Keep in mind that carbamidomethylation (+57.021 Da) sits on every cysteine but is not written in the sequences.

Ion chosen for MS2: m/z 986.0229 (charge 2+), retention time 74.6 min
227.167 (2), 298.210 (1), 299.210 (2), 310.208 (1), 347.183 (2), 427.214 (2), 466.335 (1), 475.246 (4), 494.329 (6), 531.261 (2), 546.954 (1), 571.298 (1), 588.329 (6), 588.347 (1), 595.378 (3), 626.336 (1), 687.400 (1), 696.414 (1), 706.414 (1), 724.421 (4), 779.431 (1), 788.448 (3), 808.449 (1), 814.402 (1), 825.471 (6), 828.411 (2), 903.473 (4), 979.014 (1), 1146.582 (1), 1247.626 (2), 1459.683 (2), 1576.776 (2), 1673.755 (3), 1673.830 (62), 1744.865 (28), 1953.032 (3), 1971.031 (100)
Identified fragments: {"y4": 475.246, "y5": 588.329, "y6": 687.400, "y7": 788.448, "y8": 903.473, "y10": 1146.582, "y11": 1247.626, "y14": 1576.776, "y15": 1673.830, "y16": 1744.865, "b3": 298.210, "b5": 494.329, "b6": 595.378, "b7": 724.421, "b8": 825.471, "y15-H2O++": 828.411, "b7-H2O": 706.414, "a5": 466.335, "p": 1971.031, "int PVTE": 427.214}
Rank 1: LLAPVTETGWDTVLQEAK (prob. 0.99)
Theoretical neutral mass: 1970.0361 Da; Error: -2.4 ppm; Observed mass: 1970.031 Da; Cleavage: one end was not made by the enzyme

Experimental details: Proteins were subjected to digestion with trypsin.